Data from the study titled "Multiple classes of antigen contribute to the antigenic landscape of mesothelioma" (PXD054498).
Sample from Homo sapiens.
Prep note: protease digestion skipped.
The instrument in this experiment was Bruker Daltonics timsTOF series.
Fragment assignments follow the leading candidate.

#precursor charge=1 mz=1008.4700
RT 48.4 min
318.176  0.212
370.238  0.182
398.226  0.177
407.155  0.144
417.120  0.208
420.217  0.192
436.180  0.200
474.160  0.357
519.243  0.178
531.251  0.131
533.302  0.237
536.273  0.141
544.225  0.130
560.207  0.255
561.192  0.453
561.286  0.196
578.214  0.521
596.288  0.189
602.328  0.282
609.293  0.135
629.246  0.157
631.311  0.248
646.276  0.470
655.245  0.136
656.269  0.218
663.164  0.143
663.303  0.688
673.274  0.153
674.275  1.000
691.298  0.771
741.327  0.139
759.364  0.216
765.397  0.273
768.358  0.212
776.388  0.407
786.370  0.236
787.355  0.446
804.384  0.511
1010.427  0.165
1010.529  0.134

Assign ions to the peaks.
318.176 [y2 +LW] | 602.328 [y6] | 765.397 [y7 +Y] | 407.155 [b3 +NEY] | 578.214 [b6 +GGG] | 691.298 [b7 +L] | 804.384 [b8 +L] | 560.207 [b6-H2O] | 561.192 [b6-NH3] | 673.274 [b7-H2O] | 674.275 [b7-NH3] | 786.370 [b8-H2O] | 787.355 [b8-NH3] | 663.303 [a7] | 776.388 [a8]

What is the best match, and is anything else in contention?
NEYGGGLLW
Estimated confidence: confident, 99%

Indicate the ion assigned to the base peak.
The annotation at m/z 674.275 is b7-NH3, which stands for the first 7 residues (NEYGGGL), charge 1+ after loss of ammonia.

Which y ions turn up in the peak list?
y2, y6 and y7.

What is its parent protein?
Trimethylguanosine synthase (TGS1, Q96RS0), residues 203 to 211.

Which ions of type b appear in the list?
b3, b6, b7 and b8.